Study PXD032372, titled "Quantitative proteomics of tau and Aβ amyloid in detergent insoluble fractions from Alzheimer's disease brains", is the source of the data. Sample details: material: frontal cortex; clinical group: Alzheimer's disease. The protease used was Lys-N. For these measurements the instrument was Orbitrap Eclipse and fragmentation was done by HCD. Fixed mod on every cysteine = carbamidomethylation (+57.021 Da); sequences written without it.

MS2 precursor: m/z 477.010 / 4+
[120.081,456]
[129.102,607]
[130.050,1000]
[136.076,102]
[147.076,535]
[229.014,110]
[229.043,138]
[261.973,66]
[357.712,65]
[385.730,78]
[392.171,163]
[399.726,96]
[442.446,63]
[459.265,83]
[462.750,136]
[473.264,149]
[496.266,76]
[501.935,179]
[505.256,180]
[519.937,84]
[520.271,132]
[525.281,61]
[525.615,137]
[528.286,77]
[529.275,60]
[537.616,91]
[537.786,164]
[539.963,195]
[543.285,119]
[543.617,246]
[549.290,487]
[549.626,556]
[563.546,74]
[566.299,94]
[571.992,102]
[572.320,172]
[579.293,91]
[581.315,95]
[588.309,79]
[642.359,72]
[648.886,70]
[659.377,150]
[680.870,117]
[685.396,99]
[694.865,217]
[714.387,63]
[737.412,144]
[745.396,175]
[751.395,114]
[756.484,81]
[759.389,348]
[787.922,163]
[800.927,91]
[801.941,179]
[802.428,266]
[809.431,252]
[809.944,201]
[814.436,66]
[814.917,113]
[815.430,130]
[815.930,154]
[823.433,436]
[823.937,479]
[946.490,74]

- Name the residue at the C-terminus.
  Glutamine, written Q.

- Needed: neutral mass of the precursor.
  Computed: 1904.011 Da. Method: (m/z − 1.00728) × 4.

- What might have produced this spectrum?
  KEGVREVFETATRAALQ
Confidence: high, 99%

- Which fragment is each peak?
  imm F = 120.081; y1-NH3+ = 130.050; y1+ = 147.076; b7++ = 399.726; b8++ = 473.264; b13+++ = 501.935; b14+++ = 525.615; b9-NH3++ = 529.275; b9++ = 537.786; b15+++ = 549.290; b15+++ isotope = 549.626; b10-H2O++ = 579.293; b10++ = 588.309; y6-NH3+ = 642.359; y6+ = 659.377; b14++ = 787.922; y8-NH3+ = 814.436; b15-NH3++ = 814.917; y15-H2O++ = 815.430; y15-NH3++ = 815.930; b15++ = 823.433; b15++ isotope = 823.937

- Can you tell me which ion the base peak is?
  m/z 130.050 is labelled y1-NH3+, which refers to the last residue (Q), charge 1+ after loss of ammonia.

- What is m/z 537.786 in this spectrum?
  For m/z 537.786, the assignment is b9++: the first 9 residues (KEGVREVFE), charge 2+.

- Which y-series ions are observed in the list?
  y1 and y6.